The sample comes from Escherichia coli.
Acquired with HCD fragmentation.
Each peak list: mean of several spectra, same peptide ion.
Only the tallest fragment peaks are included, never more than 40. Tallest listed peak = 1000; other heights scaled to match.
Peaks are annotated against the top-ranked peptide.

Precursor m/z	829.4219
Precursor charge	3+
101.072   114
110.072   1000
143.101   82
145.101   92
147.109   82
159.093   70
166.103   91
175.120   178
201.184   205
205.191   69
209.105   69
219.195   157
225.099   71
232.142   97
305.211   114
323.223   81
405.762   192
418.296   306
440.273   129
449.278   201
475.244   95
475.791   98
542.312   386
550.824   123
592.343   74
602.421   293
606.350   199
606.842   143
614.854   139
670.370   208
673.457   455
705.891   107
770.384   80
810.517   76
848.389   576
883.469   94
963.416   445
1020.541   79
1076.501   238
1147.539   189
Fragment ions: 101.072: immonium Q, 110.072: immonium H, 159.093: immonium W, 175.120: y(1), 209.105: int. AH, 225.099: int. HS, 232.142: y(2), 305.211: intact tag, 405.762: b(5)^2+, 418.296: b(1), 440.273: b(6)-H2O^2+, 449.278: b(6)^2+, 475.244: y(4), 475.791: b(7)-H2O^2+, 542.312: b(8)^2+, 602.421: b(3), 670.370: b(10)^2+, 673.457: b(4), 705.891: b(11)^2+, 810.517: b(5), 848.389: y(8), 963.416: y(9), 1076.501: y(10), 1147.539: y(11)
Candidate: (itraq8)-LAIAHSADQQALN(deam)GGQMGWGR
Chance of being right: 99%
Lower-ranked matches: none
Mods: an iTRAQ 8-plex tag on the N-terminus and deamidation on N13 | Formula: C99[13C]7H168N33[15N]O33S | Cleavages seen: 13 of 20 | Source protein: Chaperone SurA (surA, P0ABZ6) | Organism: Escherichia coli | Order not shown by the fragments: A2-I3, A7-D8, G14-M17, G18-W19